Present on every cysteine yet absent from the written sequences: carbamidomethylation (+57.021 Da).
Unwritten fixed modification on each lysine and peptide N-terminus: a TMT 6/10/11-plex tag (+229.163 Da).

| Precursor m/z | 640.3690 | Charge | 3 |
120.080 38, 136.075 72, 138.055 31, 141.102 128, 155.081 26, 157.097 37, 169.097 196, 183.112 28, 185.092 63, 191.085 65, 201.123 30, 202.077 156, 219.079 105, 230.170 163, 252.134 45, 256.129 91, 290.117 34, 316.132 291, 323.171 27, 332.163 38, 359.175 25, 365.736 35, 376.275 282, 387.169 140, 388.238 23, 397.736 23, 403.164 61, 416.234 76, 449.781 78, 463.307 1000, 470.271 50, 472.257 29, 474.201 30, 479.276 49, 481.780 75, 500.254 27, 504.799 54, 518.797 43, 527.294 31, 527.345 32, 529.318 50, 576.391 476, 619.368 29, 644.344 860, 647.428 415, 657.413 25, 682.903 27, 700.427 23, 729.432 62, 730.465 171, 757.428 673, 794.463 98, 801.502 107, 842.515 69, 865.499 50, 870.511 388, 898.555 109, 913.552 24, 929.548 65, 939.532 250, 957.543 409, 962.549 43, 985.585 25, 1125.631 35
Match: GELDLLSPAM(+15.99)AISK (confident, 99%)
Formula: C79[13C]8H149N17[15N]2O26S
Precursor error: +0.0 ppm
Bonds covered: 12 of 13
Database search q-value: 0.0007
Neutral mass: 1918.085 Da
Assigned peaks: int(PA-28) = 141.102; int(SP-28) = 157.097; int(PA) = 169.097; int(LS-18) = 183.112; int(SP) = 185.092; int(AM(+15.99)-28) = 191.085; int(LS) = 201.123; int(AM(+15.99)) = 219.079; tag ion = 230.170; int(SPA) = 256.129; int(AM(+15.99)A) = 290.117; int(PAM(+15.99)) = 316.132; int(M(+15.99)AI) = 332.163; y5-64(2+) = 365.736; y1 = 376.275; int(PAM(+15.99)A) = 387.169; a2 = 388.238; y5(2+) = 397.736; int(SPAM(+15.99)) = 403.164; b2 = 416.234; y7-64(2+) = 449.781; y2 = 463.307; y7(2+) = 481.780; int(PAM(+15.99)AI) = 500.254; b3 = 529.318; y3 = 576.391; b4 = 644.344; y4 = 647.428; a5 = 729.432; y5-64 = 730.465; b5 = 757.428; y5 = 794.463; y6-64 = 801.502; a6 = 842.515; y6 = 865.499; b6 = 870.511; y7-64 = 898.555; a7 = 929.548; b7-18 = 939.532; b7 = 957.543; y7 = 962.549; y8-64 = 985.585; b9 = 1125.631

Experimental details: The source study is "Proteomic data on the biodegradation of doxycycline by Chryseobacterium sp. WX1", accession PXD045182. Material from Chryseobacterium sp. P567 was analysed. A doxycycline-degrading bacterium, Chryseobacterium sp. WX1, was studied to understand the molecular basis of doxycycline degradation. Cells were grown in triplicate in degradation medium with or without doxycycline (50 mg/L) for 24 h, and proteomes were compared by TMT-labelled quantitative proteomics, with the pooled TMT sample fractionated into 14 runs. The sample: strain: WX1; material: cells; time: 24 h; medium: doxycycline degradation medium. Protein cleavage by trypsin. For these measurements the instrument was Orbitrap Exploris 480 and fragmentation was done by HCD.